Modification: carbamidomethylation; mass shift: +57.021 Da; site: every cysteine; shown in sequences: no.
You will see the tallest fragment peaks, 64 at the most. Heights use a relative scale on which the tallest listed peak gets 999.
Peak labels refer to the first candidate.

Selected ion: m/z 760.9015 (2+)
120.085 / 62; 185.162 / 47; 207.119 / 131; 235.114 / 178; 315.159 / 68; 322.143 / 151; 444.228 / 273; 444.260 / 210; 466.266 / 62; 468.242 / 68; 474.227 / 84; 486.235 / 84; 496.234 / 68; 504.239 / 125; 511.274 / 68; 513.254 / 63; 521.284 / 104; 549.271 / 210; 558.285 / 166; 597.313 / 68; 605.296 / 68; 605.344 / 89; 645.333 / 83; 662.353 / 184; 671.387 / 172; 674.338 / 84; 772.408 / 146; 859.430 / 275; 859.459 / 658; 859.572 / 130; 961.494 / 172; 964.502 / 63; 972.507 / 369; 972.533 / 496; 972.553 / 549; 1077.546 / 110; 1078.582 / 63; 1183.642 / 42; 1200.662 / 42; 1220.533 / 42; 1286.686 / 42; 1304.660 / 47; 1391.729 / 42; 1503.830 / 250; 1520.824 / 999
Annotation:
m/z 322.143: b3
m/z 549.271: b5
m/z 558.285: y5
m/z 645.333: b6-NH3
m/z 662.353: b6
m/z 772.408: y7
m/z 859.459: y8
m/z 972.533: y9
m/z 1077.546: b10
m/z 1286.686: y12
Possible identities:
  SFSNIISTLNPEAK	confident, 99%
Modifications: none; Molecular formula: C67H109N17O23; Matched intensity: 30%; Backbone bonds with an ion: 7 of 13; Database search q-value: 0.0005; Protein match: Glutaminyl-peptide cyclotransferase (Qpct, Q9CYK2); Position in protein: 120-133; Taxon: Mus musculus; Observed mass: 1519.788 Da

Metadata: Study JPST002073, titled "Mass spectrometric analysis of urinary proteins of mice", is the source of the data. Taxonomy: Mus musculus. Conditions of this sample: material: urine. Peptides were generated by digestion with trypsin. Spectra were acquired on TripleTOF 5600.